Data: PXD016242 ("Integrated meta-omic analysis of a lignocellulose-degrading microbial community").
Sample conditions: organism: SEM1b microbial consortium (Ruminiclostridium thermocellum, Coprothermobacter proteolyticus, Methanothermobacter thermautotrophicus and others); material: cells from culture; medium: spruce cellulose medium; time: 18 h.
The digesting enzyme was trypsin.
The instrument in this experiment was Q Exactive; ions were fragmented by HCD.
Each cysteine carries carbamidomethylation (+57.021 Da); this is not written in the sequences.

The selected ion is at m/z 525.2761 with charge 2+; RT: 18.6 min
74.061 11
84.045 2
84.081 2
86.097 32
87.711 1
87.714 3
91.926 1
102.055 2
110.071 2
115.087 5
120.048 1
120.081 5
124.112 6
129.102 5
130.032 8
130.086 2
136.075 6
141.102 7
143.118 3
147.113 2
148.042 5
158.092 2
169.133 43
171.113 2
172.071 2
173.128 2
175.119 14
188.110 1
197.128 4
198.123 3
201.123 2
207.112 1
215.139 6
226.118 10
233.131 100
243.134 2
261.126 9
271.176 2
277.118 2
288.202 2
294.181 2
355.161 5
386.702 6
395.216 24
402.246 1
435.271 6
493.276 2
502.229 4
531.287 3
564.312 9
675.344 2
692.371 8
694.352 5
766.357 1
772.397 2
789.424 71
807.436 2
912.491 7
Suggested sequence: M[Oxidation]LPQEFIR, secure
Mods: oxidation on M1
Elemental formula: C47H76N12O13S
Precursor mass error: +0.1 ppm
Intensity explained: 69%
Bond coverage: 6 of 7
From protein: thymidine phosphorylase (pdp, B5Y8P2)
Taxon: Coprothermobacter proteolyticus
Neutral mass: 1048.538 Da
Order not fixed by the main ion series: M1-L2
Interpreted peaks:
175.119,y1
288.202,y2
435.271,y3
564.312,y4
692.371,y5
789.424,y6
395.216,y6++
261.126,b2
158.092,y1-NH3
271.176,y2-NH3
675.344,y5-NH3
772.397,y6-NH3
386.702,y6-NH3++
197.128,b2-CH4SO
294.181,b3-CH4SO
120.048,a1
233.131,a2
493.276,precursor-CH4SO++
198.123,internal-PQ-CO
226.118,internal-PQ
277.118,internal-EF
355.161,internal-PQE
502.229,internal-PQEF
84.045,imm(E-H2O)
86.097,imm(L/I)
102.055,imm(E)
120.081,imm(F)